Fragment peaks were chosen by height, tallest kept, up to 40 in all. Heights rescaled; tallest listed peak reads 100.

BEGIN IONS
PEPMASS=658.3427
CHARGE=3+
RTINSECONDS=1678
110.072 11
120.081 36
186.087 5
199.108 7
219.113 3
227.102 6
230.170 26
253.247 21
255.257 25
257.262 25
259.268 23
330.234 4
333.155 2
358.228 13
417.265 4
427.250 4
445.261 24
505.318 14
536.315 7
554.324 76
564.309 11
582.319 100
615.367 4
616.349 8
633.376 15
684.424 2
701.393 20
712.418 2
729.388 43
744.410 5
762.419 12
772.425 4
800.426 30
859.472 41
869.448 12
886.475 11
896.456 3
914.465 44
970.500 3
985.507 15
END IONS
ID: [TMT6plex]-QSHFANAEPEQK[TMT6plex]E 99%
PTMs: a TMT 6/10/11-plex tag on the N-terminus and a TMT 6/10/11-plex tag on K12; Elemental formula: C80[13C]8H135N21[15N]2O28; Bond coverage: 11 of 12; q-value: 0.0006; Protein match: Convicilin (cvc, Q9M3X6); Residues: 583-595; Residues whose order the peaks leave open: K12-E13
Identified fragments:
582.319	b3
554.324	a3
914.465	b6
729.388	b4
859.472	y5
120.081	imm(F)
800.426	b5
230.170	cleaved tag
445.261	b2
701.393	a4
985.507	b7
633.376	y3
505.318	y2
358.228	b1
762.419	y4
110.072	imm(H)
886.475	a6
564.309	b3-H2O
616.349	y3-NH3
199.108	int EP-CO
227.102	int EP
744.410	y4-H2O
186.087	int AN
427.250	b2-H2O
417.265	a2
772.425	a5
330.234	a1
615.367	y3-H2O
219.113	int FA
970.500	y6-H2O
896.456	b6-H2O
712.418	int PEQK[TMT6plex]
333.155	int FAN

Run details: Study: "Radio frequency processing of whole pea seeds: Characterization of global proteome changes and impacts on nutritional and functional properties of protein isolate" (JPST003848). Derived from Lathyrus oleraceus subsp. oleraceus. The sample: material: seed protein isolate. Protease for the digest: trypsin. Spectra were acquired on Q Exactive.